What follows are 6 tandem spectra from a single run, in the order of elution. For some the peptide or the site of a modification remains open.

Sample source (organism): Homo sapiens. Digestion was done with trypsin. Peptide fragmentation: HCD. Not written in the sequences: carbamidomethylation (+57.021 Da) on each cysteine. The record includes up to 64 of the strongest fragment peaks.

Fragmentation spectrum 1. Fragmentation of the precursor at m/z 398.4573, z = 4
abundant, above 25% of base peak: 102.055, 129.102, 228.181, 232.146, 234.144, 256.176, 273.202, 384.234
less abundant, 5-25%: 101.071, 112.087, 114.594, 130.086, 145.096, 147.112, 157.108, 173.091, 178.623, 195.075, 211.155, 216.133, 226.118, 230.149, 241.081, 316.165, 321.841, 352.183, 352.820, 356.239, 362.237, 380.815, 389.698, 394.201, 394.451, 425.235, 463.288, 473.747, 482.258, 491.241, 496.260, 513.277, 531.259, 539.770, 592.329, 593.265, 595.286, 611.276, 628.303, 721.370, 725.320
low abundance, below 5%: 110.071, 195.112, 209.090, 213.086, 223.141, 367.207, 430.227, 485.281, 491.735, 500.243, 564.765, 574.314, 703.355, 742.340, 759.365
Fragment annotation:
147.11: y1
234.14: y2
362.24: y3
463.29: y4
232.15: y4++
592.33: y5
721.37: y6
425.24: y7++
482.26: y8++
321.84: y8+++
539.77: y9++
256.18: b2
384.23: b3
513.28: b4
628.30: b5
742.34: b6
500.24: b8++
564.77: b9++
129.10: y1-H2O
130.09: y1-NH3
216.13: y2-H2O
223.14: y4-H2O++
574.31: y5-H2O
703.36: y6-H2O
352.18: y6-H2O++
473.75: y8-NH3++
531.26: y9-NH3++
595.29: y10-H2O++
367.21: b3-NH3
611.28: b5-NH3
725.32: b6-NH3
491.24: b8-H2O++
491.74: b8-NH3++
228.18: a2
356.24: a3
485.28: a4
394.20: precursor-NH3++++
230.15: internal-TK
101.07: Imm-Q
102.06: Imm-E
112.09: Imm-R-NH3
394.45: precursor-NH3++++ isotope
First choice: RVQEDNKEETKSK
Estimated probability: 99%
PTMs: none
Calculated mass: 1589.8009 Da
Bonds covered: 11 of 12

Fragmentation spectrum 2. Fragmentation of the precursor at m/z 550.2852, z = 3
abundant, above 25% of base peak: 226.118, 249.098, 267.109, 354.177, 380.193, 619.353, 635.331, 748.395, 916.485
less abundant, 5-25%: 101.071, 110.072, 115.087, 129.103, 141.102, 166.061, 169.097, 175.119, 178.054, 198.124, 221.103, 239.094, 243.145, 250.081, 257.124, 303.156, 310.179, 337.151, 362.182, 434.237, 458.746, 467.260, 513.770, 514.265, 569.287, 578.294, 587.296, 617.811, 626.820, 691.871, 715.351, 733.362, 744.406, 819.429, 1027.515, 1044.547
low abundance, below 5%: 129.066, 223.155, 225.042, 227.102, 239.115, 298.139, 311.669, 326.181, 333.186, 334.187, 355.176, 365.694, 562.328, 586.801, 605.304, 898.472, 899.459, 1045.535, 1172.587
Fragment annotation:
175.12: y1
333.19: y3
434.24: y4
562.33: y5
619.35: y6
310.18: y6++
748.40: y7
819.43: y8
916.49: y9
458.75: y9++
1044.55: y10
586.80: y11++
635.33: y12++
691.87: y13++
267.11: b2
380.19: b3
605.30: b5
303.16: b5++
733.36: b6
365.69: y7-H2O++
898.47: y9-H2O
899.46: y9-NH3
1027.52: y10-NH3
513.77: y10-H2O++
514.27: y10-NH3++
578.29: y11-NH3++
626.82: y12-NH3++
249.10: b2-H2O
362.18: b3-H2O
587.30: b5-H2O
715.35: b6-H2O
239.12: a2
141.10: internal-PA-CO
169.10: internal-PA
198.12: internal-PQ-CO
226.12: internal-PQ
257.12: internal-QQ
298.14: internal-PAE
354.18: internal-PQQ
467.26: internal-LPQQ
101.07: Imm-Q
110.07: Imm-H
First choice: EHLPQQPAEGKTASR
Estimated probability: 99%
PTMs: none
Calculated mass: 1647.8329 Da
Bonds covered: 12 of 14

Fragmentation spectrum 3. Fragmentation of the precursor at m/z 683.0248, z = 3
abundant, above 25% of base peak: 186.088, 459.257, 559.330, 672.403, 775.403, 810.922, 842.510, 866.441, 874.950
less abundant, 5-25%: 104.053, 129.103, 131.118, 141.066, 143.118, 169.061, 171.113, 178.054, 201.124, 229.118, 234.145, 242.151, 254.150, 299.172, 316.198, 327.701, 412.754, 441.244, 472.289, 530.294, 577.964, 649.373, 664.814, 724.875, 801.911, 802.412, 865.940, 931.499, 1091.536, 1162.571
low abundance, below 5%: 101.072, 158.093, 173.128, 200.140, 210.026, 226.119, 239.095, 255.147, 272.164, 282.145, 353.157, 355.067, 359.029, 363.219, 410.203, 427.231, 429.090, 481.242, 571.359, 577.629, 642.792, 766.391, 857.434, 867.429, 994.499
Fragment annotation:
234.15: y2
459.26: y5
530.29: y6
559.33: y11++
724.88: y14++
775.40: y15++
810.92: y16++
874.95: y17++
931.50: y18++
186.09: b2
299.17: b3
427.23: b4
129.10: y1-H2O
441.24: y5-H2O
766.39: y15-H2O++
801.91: y16-H2O++
802.41: y16-NH3++
865.94: y17-H2O++
866.44: y17-NH3++
169.06: b2-NH3
282.15: b3-NH3
410.20: b4-NH3
481.24: b5-NH3
158.09: a2
200.14: internal-KA
226.12: internal-APG
242.15: internal-LQ
101.07: Imm-Q
First choice: ANLQATSEDVRGFKAPGASK
Estimated probability: 90%
PTMs: none
Calculated mass: 2046.0494 Da
Bonds covered: 9 of 19

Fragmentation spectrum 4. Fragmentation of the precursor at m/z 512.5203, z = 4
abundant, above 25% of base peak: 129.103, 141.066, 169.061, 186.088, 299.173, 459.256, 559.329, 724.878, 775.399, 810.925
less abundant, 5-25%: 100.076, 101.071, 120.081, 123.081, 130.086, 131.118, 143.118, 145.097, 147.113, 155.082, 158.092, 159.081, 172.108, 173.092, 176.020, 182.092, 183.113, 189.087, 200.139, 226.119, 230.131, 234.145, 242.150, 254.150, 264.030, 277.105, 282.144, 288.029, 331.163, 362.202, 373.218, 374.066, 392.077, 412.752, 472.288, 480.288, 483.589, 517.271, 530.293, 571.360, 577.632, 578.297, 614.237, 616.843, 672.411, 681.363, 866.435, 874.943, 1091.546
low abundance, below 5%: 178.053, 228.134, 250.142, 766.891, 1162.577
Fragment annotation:
147.11: y1
234.15: y2
362.20: y4
459.26: y5
230.13: y5++
530.29: y6
559.33: y11++
373.22: y11+++
616.84: y12++
681.36: y13++
724.88: y14++
483.59: y14+++
775.40: y15++
517.27: y15+++
810.93: y16++
874.94: y17++
186.09: b2
299.17: b3
129.10: y1-H2O
130.09: y1-NH3
173.09: y4-NH3++
766.89: y15-NH3++
866.44: y17-NH3++
169.06: b2-NH3
282.14: b3-NH3
158.09: a2
155.08: internal-PG
189.09: internal-TS
200.14: internal-KA
226.12: internal-APG
228.13: internal-NL
242.15: internal-LQ
101.07: Imm-Q
120.08: Imm-F
First choice: ANLQATSEDVRGFKAPGASK
Estimated probability: 99%
PTMs: none
Calculated mass: 2046.0494 Da
Bonds covered: 13 of 19

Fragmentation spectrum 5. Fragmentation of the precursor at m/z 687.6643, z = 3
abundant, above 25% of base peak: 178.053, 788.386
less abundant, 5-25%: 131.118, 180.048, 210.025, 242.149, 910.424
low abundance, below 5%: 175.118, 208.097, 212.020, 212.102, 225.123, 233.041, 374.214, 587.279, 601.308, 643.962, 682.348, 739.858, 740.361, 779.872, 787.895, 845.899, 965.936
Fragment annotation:
175.12: y1
374.21: y3
601.31: y10++
739.86: y12++
788.39: y13++
845.90: y14++
910.42: y15++
242.15: b2
779.87: y13-NH3++
965.94: y16-NH3++
225.12: b2-NH3
740.36: y12++ isotope
First choice: LQEDPNYSPQRFPN(deam)AQR
Estimated probability: 45%
Could also be: LQEDPN(deam)YSPQRFPNAQR (prob. 30%); LQEDPNYSPQ(deam)RFPNAQR (prob. 15%)
These differ only in where the modification sits.

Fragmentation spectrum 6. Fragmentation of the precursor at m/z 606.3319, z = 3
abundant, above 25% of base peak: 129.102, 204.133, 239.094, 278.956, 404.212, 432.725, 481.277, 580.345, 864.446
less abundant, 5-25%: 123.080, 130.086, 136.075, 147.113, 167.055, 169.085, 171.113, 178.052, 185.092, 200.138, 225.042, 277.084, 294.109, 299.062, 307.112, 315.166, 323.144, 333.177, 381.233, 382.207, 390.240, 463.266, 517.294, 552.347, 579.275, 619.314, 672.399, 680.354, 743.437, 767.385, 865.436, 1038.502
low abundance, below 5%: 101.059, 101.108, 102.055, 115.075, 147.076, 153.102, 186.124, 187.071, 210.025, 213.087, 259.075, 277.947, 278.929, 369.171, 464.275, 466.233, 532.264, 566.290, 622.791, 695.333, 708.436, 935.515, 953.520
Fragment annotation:
147.11: y1
204.13: y2
333.18: y3
404.21: y4
517.29: y5
680.35: y6
767.39: y7
864.45: y8
432.73: y8++
1038.50: y10
619.31: y12++
382.21: b4
481.28: b5
580.35: b6
708.44: b7
390.24: b8++
129.10: y1-H2O
130.09: y1-NH3
186.12: y2-H2O
315.17: y3-H2O
463.27: b5-H2O
381.23: b8-H2O++
935.52: b10-H2O
552.35: a6
185.09: internal-SP
187.07: internal-EG
200.14: internal-AK
101.11: Imm-K
102.06: Imm-E
136.08: Imm-Y
First choice: (pyro)-QAAKVVKASSPSYLAEGK
Estimated probability: 99%
PTMs: cyclisation to pyroglutamate on the N-terminus
Calculated mass: 1815.9731 Da
Bonds covered: 13 of 17